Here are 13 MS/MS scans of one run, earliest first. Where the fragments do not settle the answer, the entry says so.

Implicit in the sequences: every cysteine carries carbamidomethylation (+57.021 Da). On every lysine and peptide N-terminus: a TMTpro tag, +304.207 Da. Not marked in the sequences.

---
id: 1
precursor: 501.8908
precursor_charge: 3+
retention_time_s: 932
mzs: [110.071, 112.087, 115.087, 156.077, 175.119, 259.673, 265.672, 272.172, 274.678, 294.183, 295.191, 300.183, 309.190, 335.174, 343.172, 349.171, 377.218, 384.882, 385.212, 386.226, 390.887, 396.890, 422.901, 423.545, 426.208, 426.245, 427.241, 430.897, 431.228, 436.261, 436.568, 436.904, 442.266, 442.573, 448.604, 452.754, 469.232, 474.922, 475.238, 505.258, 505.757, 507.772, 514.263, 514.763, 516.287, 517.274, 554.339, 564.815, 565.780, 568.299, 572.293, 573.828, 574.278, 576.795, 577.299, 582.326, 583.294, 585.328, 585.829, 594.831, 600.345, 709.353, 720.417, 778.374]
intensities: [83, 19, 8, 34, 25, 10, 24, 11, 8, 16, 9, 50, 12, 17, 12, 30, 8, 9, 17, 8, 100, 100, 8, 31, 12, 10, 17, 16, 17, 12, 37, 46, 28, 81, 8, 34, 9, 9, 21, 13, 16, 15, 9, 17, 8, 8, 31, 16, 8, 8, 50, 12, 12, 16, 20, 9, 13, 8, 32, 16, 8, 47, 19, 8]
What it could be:
#1 S[+79.9663]RS[+79.9663]PHYRH	98%
Theoretical neutral mass: 1502.6506 Da
Precursor error: +0.0 ppm
Backbone bonds with an ion: 3 of 7
Protein's organism: Homo sapiens
Interpreted peaks: 110.071 H immonium, 709.353 y5, 156.077 y1, 349.171 b3-H3PO4++, 265.672 b2-H3PO4++, 475.238 y3, 112.087 R-NH3 immonium, 469.232 precursor-H3PO4+++, 778.374 y6-H3PO4

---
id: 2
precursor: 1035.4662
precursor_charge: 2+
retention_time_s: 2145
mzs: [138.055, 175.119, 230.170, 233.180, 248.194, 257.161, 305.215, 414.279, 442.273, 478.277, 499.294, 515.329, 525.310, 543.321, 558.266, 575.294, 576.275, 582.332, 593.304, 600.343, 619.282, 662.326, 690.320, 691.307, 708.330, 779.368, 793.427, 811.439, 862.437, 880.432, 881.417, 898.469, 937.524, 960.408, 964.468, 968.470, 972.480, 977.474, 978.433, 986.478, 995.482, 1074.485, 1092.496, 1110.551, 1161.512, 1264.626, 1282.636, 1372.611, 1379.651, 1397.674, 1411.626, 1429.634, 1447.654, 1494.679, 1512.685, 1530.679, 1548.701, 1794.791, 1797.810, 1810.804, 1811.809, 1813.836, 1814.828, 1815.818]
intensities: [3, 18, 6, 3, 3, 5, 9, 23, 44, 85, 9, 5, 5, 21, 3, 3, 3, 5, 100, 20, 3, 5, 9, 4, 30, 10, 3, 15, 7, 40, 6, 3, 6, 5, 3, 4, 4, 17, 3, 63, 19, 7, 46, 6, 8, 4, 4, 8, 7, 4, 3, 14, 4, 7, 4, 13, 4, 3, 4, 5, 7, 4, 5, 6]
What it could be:
#1 QHSPGSADS[+79.9663]LSNDSQR	60%
#2 QHSPGSADSLS[+79.9663]NDSQR	25%
#3 QHSPGS[+79.9663]ADSLSNDSQR	5%
Too few site-determining ions to place the modification firmly.
Protein's organism: Homo sapiens
Interpreted peaks for the first candidate: 986.478 precursor-H3PO4++, 175.119 y1, 811.439 b5, 305.215 intact tag, 1161.512 y11-H3PO4, 1074.485 y10-H3PO4, 1797.810 b15-H3PO4, 619.282 y5, 898.469 b6, 793.427 b5-H2O

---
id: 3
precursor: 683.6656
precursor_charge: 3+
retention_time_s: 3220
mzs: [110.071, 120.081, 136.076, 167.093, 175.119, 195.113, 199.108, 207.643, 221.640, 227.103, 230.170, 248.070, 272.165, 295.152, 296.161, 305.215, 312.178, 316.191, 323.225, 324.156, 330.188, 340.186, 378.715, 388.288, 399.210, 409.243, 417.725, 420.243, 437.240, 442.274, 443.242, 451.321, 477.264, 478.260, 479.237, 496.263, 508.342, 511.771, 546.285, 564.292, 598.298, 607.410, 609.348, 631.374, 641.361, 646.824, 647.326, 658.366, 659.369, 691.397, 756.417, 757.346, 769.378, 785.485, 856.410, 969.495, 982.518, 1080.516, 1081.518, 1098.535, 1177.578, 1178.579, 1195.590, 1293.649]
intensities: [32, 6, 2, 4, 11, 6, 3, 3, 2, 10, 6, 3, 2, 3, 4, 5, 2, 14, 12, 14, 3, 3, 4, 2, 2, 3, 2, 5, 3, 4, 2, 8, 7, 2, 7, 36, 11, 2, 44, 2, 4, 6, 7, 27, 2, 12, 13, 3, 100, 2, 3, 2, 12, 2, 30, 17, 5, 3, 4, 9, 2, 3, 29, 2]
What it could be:
#1 DGS[+79.9663]LPPELSCIPSHR	99%
Theoretical neutral mass: 2047.9723 Da
Precursor error: +1.3 ppm
Backbone bonds with an ion: 13 of 14
Protein's organism: Homo sapiens
Interpreted peaks: 659.369 b4-H3PO4, 546.285 b3-H3PO4, 496.263 y4, 110.071 H immonium, 856.410 y7, 1195.590 y10, 969.495 y8, 324.156 internal PPE, 647.326 y11++ iso1, 769.378 y6, 646.824 y11++, 175.119 y1, 227.103 internal PE, 1098.535 y9, 609.348 y5, 479.237 y4-NH3, 477.264 b2, 195.113 internal PP, 982.518 b7-H3PO4, 305.215 intact tag, 420.243 b1, 598.298 y10++, 1081.518 y9-NH3, 295.152 y2-NH3, 756.417 b5-H3PO4, 437.240 internal LPPE, 340.186 internal PEL, 199.108 internal PE-CO, 248.070 internal SC, 399.210 y3, 1177.578 y10-H2O, 757.346 b4, 312.178 y2

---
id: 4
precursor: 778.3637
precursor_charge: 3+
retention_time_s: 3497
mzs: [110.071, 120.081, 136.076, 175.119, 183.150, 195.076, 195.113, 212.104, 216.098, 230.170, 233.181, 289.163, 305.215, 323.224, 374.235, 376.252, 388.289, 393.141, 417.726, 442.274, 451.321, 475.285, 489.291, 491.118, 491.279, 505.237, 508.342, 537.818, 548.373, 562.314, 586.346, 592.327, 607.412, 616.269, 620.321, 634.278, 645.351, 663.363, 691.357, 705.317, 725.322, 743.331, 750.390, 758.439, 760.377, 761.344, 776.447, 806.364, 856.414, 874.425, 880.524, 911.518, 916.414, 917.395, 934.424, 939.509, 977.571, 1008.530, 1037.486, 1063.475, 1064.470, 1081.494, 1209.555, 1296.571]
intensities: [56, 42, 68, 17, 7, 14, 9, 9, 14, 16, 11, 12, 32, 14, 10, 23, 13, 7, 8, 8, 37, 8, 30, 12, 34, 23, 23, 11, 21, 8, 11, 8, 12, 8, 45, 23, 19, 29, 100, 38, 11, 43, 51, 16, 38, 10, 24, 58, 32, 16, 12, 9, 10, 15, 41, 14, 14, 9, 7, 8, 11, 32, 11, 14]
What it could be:
#1 S[+79.9663]TSTLYSQFQTAESENR	45%
#2 ST[+79.9663]STLYSQFQTAESENR	30%
#3 STS[+79.9663]TLYSQFQTAESENR	10%
Too few site-determining ions to place the modification firmly.
Protein's organism: Homo sapiens
Interpreted peaks for the first candidate: 136.076 Y immonium, 806.364 y7, 743.331 b4-H2O, 120.081 F immonium, 934.424 y8, 705.317 y6, 856.414 b5-H2O, 1081.494 y9, 305.215 intact tag, 663.363 b4-H3PO4, 776.447 b5-H3PO4, 505.237 y4, 634.278 y5, 175.119 y1, 874.425 b5, 917.395 y8-NH3, 1296.571 y11, 939.509 b6-H3PO4, 216.098 internal SQ, 289.163 y2, 1209.555 y10, 1064.470 y9-NH3, 761.344 b4, 916.414 y8-H2O, 475.285 b2-H3PO4, 562.314 b3-H3PO4, 1063.475 y9-H2O, 616.269 y5-H2O, 1037.486 b6

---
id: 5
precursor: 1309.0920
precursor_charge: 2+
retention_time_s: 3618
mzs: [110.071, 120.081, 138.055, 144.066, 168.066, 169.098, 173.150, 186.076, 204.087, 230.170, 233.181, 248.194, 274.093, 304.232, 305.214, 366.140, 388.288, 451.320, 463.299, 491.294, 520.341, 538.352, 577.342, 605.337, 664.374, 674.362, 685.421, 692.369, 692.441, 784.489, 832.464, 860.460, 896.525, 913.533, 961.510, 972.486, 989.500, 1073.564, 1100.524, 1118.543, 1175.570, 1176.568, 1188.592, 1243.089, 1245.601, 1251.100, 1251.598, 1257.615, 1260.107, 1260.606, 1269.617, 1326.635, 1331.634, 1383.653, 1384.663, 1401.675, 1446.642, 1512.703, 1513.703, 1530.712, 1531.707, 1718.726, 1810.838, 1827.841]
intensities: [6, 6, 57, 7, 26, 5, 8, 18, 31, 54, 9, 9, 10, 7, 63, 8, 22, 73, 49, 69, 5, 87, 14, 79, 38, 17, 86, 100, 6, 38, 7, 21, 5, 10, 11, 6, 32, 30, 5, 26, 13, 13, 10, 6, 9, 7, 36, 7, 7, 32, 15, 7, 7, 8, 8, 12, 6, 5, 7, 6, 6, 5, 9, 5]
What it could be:
#1 WNSPAEEGSS[+79.9663]DCEVFSK	85%
#2 WNSPAEEGS[+79.9663]SDCEVFSK	15%
Too few site-determining ions to place the modification firmly.
Theoretical neutral mass: 2616.1700 Da
Precursor error: -0.2 ppm
Backbone bonds with an ion: 14 of 16
Protein's organism: Homo sapiens
Interpreted peaks for the first candidate: 692.369 b3, 538.352 y2, 685.421 y3, 605.337 b2, 451.320 y1, 491.294 b1, 305.214 intact tag, 463.299 a1, 784.489 y4, 664.374 a3, 989.500 b6, 1073.564 y6, 1118.543 b7, 860.460 b5, 674.362 b3-H2O, 577.342 a2, 1176.568 b8 iso1, 1175.570 b8, 1401.675 y10-H3PO4, 961.510 a6, 913.533 y5, 1188.592 y7, 832.464 a5, 1260.107 precursor-H3PO4++, 1257.615 y8-H3PO4, 1446.642 b11-H3PO4, 1531.707 y11-H3PO4 iso1, 120.081 F immonium, 1530.712 y11-H3PO4, 520.341 y2-H2O, 1827.841 y14-H3PO4, 169.098 internal PA, 1100.524 b7-H2O

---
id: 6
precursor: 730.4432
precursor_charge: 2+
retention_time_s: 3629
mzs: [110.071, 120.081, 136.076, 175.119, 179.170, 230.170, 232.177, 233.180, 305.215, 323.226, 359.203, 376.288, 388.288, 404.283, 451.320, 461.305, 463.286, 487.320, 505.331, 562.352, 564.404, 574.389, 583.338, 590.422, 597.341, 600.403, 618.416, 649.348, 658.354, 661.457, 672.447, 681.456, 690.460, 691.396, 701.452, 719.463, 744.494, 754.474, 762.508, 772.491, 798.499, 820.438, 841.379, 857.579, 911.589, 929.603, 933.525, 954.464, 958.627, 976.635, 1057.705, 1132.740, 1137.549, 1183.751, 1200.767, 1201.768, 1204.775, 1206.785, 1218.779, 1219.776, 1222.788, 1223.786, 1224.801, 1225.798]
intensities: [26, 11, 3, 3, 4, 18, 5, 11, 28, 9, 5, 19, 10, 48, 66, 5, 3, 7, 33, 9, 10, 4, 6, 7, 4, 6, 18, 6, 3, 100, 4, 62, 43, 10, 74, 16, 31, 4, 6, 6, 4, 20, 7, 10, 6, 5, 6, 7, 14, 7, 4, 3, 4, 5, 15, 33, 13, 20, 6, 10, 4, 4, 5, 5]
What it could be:
#1 VTLT[+79.9663]PLK	99%
Theoretical neutral mass: 1458.8708 Da
Precursor error: +0.7 ppm
Backbone bonds with an ion: 6 of 6
Protein's organism: Homo sapiens
Interpreted peaks: 661.457 y3, 701.452 b4-H3PO4, 451.320 y1, 681.456 precursor-H3PO4++, 404.283 b1, 505.331 b2, 744.494 y4-H3PO4, 305.215 intact tag, 376.288 a1, 618.416 b3, 958.627 y6-H3PO4, 857.579 y5-H3PO4, 564.404 y2, 487.320 b2-H2O, 590.422 a3, 911.589 b6-H3PO4, 600.403 b3-H2O, 798.499 b5-H3PO4

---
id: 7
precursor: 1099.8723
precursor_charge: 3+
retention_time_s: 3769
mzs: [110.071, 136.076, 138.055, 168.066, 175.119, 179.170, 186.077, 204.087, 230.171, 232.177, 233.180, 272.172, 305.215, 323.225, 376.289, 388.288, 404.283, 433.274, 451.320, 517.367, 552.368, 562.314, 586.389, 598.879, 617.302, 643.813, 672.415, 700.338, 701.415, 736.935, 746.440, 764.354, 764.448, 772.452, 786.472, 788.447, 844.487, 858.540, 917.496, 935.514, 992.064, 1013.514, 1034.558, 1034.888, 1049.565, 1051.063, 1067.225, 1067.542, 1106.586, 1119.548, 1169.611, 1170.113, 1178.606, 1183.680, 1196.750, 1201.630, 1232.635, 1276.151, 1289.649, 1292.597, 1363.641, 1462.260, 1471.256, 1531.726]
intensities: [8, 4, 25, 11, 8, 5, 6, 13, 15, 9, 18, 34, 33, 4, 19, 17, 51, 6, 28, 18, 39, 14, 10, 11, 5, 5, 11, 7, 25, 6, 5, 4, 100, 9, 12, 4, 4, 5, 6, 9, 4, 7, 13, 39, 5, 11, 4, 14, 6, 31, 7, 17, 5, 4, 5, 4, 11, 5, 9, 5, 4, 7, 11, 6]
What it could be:
#1 VIS[+79.9663]DSESDIGGS[+79.9663]DVEFKPDTK	75%
#2 VISDS[+79.9663]ESDIGGS[+79.9663]DVEFKPDTK	20%
Too few site-determining ions to place the modification firmly.
Protein's organism: Homo sapiens
Interpreted peaks for the first candidate: 764.448 y4, 404.283 b1, 552.368 y2, 305.215 intact tag, 1119.548 b8-H3PO4, 451.320 y1, 701.415 b4-H3PO4, 376.289 a1, 517.367 b2, 786.472 y8++, 1232.635 b9-H3PO4, 672.415 y6++, 598.879 y5++, 586.389 b3-H3PO4, 935.514 y12-H3PO4++, 1289.649 b10-H3PO4, 917.496 b6-H3PO4, 736.935 y7++, 1196.750 y5, 746.440 y4-H2O, 1049.565 y14-H3PO4++, 992.064 y13-H3PO4++, 788.447 b5-H3PO4

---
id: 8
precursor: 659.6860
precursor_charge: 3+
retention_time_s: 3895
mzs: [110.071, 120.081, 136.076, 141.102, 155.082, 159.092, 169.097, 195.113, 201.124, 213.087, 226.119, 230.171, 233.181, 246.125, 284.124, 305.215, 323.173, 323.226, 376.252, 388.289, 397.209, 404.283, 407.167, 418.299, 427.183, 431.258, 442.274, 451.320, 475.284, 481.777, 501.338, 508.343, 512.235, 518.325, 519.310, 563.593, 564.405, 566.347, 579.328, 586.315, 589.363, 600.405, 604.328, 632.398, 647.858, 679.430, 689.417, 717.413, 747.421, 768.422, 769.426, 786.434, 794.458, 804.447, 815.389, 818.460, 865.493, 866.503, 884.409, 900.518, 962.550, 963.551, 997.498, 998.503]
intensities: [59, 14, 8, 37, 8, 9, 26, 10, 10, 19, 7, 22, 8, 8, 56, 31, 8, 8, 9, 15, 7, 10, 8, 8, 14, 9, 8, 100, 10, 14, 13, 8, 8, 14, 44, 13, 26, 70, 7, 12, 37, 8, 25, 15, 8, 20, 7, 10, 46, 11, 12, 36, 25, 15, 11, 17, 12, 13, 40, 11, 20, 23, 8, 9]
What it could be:
#1 TS[+79.9663]EISIPADLDK	85%
#2 T[+79.9663]SEISIPADLDK	15%
Too few site-determining ions to place the modification firmly.
Theoretical neutral mass: 1976.0364 Da
Precursor error: -0.1 ppm
Backbone bonds with an ion: 7 of 11
Protein's organism: Homo sapiens
Interpreted peaks for the first candidate: 451.320 y1, 566.347 y2, 284.124 internal PAD, 884.409 b5-H2O, 305.215 intact tag, 604.328 b3-H3PO4, 794.458 y4, 963.551 y6 iso1, 962.550 y6, 679.430 y3, 804.447 b5-H3PO4, 481.777 y6++, 865.493 y5, 815.389 b4, 717.413 b4-H3PO4, 475.284 b2-H3PO4, 998.503 b6-H2O iso1, 512.235 internal PADLD, 997.498 b6-H2O, 397.209 internal IPAD

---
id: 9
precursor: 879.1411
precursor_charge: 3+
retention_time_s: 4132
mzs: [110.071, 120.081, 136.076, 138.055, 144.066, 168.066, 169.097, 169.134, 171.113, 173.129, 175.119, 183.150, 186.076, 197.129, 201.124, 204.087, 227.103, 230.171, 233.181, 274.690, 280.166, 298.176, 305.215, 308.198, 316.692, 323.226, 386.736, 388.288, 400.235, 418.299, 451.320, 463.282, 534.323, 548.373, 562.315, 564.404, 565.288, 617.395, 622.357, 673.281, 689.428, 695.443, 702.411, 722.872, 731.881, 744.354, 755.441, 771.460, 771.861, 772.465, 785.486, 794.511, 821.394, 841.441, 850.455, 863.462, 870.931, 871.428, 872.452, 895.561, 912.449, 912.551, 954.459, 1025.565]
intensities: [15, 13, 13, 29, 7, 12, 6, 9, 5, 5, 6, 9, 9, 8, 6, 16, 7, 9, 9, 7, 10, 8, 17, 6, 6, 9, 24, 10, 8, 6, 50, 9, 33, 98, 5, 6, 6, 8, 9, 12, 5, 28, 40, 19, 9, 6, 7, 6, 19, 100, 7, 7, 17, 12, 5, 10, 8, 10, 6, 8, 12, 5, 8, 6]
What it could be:
#1 ERVT[+79.9663]PPEGYEVVTVFPK	99%
Theoretical neutral mass: 2634.3956 Da
Precursor error: +2.2 ppm
Backbone bonds with an ion: 8 of 16
Protein's organism: Homo sapiens
Interpreted peaks: 772.465 b4-H3PO4, 548.373 y2, 451.320 y1, 695.443 y3, 386.736 b4-H3PO4++, 771.861 b10++, 722.872 b10-H3PO4++, 305.215 intact tag, 821.394 b11++, 120.081 F immonium, 136.076 Y immonium, 673.281 internal PPEGYE, 912.449 b13-H2O++, 871.428 b12++ iso1, 870.931 b12++, 895.561 y5, 274.690 y2++, 794.511 y4, 227.103 internal PE, 201.124 internal VT, 689.428 b3, 173.129 internal VT-CO

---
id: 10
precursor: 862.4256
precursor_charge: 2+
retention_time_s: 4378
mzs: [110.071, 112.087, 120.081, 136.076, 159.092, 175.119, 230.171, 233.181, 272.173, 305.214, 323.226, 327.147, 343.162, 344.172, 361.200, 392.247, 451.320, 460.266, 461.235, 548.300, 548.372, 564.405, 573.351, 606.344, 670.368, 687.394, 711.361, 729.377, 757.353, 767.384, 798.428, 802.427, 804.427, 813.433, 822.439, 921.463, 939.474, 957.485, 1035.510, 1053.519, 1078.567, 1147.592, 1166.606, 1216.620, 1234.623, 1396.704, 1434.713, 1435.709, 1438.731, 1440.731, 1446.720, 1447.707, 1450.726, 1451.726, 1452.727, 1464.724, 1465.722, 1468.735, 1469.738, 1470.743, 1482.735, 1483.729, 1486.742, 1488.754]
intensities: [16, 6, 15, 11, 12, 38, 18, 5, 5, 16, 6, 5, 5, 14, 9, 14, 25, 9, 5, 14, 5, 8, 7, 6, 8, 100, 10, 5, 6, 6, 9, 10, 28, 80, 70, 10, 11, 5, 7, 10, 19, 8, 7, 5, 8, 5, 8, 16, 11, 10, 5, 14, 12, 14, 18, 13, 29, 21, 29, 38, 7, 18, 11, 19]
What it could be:
#1 SSS[+79.9663]YLDNLVWR	85%
#2 SS[+79.9663]SYLDNLVWR	10%
Too few site-determining ions to place the modification firmly.
Theoretical neutral mass: 1722.8303 Da
Precursor error: +3.7 ppm
Backbone bonds with an ion: 8 of 10
Protein's organism: Homo sapiens
Interpreted peaks for the first candidate: 687.394 y5, 813.433 precursor-H3PO4++, 175.119 y1, 1078.567 y8, 305.214 intact tag, 548.300 b3-H3PO4, 344.172 y2-NH3, 392.247 b1, 159.092 W immonium, 939.474 b6-H3PO4, 136.076 Y immonium, 711.361 b4-H3PO4, 802.427 y6, 1053.519 b7-H3PO4, 361.200 y2, 460.266 y3, 1234.623 y10-H3PO4, 670.368 y5-NH3, 1147.592 y9-H3PO4, 573.351 y4, 1166.606 b8-H3PO4, 112.087 R-NH3 immonium, 343.162 internal LDN

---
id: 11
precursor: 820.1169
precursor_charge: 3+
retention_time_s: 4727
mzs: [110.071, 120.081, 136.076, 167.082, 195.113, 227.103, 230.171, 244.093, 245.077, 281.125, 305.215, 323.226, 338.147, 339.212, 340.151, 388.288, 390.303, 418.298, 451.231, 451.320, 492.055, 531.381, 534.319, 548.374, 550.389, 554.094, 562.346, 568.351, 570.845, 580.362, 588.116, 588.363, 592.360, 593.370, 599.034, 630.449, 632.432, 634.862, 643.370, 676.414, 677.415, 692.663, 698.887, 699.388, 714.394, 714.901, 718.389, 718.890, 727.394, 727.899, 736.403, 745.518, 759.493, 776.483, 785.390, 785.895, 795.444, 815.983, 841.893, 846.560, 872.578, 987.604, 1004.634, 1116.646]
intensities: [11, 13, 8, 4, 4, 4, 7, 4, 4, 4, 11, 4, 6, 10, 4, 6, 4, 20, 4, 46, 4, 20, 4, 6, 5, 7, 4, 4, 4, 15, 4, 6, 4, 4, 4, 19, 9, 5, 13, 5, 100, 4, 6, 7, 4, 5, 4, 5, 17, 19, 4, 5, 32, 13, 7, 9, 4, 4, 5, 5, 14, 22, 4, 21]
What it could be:
#1 ILVELDETS[+79.9663]QGLVPEK	80%
#2 ILVELDET[+79.9663]SQGLVPEK	20%
Too few site-determining ions to place the modification firmly.
Protein's organism: Homo sapiens
Interpreted peaks for the first candidate: 677.415 y3, 451.320 y1, 759.493 b4, 987.604 b6, 1116.646 b7, 418.298 b1, 531.381 b2, 630.449 b3, 580.362 y2, 872.578 b5, 776.483 y4, 305.215 intact tag, 339.212 y3++, 227.103 internal PE, 562.346 y2-H2O, 245.077 internal DE, 390.303 a1

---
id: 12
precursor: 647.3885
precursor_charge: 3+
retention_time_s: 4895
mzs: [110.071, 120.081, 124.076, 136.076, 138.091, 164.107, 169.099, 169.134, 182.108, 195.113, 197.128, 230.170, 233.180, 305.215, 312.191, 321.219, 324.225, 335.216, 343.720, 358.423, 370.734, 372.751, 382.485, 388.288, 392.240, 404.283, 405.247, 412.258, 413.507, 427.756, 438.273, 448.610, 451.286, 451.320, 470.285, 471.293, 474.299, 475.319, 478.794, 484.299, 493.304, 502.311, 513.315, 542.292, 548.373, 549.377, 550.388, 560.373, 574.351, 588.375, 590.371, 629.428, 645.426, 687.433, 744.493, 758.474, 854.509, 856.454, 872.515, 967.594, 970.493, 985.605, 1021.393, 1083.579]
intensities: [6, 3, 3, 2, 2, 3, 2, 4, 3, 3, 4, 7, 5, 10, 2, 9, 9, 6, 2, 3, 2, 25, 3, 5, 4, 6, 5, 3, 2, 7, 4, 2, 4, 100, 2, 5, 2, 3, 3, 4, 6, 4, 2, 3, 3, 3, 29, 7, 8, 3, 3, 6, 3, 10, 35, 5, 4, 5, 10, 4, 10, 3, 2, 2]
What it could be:
#1 VTS[+79.9663]LANLIPPVK	75%
#2 VT[+79.9663]SLANLIPPVK	20%
Too few site-determining ions to place the modification firmly.
Protein's organism: Homo sapiens
Interpreted peaks for the first candidate: 451.320 y1, 744.493 y4, 550.388 y2, 372.751 y4++, 305.215 intact tag, 687.433 b4-H3PO4, 872.515 b6-H3PO4, 970.493 b6, 324.225 y3++, 574.351 b3-H3PO4, 629.428 y3-H2O, 404.283 b1, 856.454 b5, 758.474 b5-H3PO4, 169.134 internal PV-CO, 438.273 internal NLIP, 197.128 internal PV, 195.113 internal PP, 985.605 b7-H3PO4, 412.258 internal LANL, 1083.579 b7

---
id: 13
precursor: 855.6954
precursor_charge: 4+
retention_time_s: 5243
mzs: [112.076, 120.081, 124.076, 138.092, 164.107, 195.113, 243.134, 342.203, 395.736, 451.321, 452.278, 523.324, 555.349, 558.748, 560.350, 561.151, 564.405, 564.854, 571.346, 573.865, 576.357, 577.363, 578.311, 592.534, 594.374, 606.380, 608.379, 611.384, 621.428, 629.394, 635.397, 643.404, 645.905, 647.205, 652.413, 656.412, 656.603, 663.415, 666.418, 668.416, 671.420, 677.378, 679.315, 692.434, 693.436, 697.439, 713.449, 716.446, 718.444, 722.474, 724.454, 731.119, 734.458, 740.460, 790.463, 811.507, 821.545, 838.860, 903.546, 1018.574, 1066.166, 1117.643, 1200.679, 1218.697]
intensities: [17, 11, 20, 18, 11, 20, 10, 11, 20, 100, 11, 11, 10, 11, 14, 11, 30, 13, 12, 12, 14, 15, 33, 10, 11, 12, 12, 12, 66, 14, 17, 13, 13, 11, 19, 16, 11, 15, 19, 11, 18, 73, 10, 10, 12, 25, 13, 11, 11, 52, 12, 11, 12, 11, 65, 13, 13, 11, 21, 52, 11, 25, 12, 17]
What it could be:
#1 ASDVLLDVTQS[+79.9663]PGDGSGLMLEEVTGLK	80%
#2 ASDVLLDVTQSPGDGS[+79.9663]GLMLEEVTGLK	10%
Too few site-determining ions to place the modification firmly.
Protein's organism: Homo sapiens
Interpreted peaks for the first candidate: 451.321 y1, 677.378 b4, 621.428 y3, 790.463 b5, 722.474 y4, 1018.574 b7, 578.311 b3, 564.405 y2, 1117.643 b8, 903.546 b6, 1218.697 b9, 821.545 y5, 1200.679 b9-H2O, 342.203 internal LLD, 243.134 internal LE

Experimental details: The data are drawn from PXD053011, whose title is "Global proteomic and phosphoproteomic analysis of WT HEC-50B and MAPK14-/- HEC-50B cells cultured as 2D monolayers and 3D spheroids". The origin of the sample is Homo sapiens. Recorded for this sample: strain: HEC-50B; material: cells; time: 12 days culture; extract: phosphopeptides (Fe-NTA enrichment); mixed conditions: wild type and MAPK14 knockout, 2D monolayer and 3D spheroid; fraction: 3. The protein sample was treated with trypsin for digestion. Mass spectrometer Orbitrap Exploris 480, fragmentation HCD.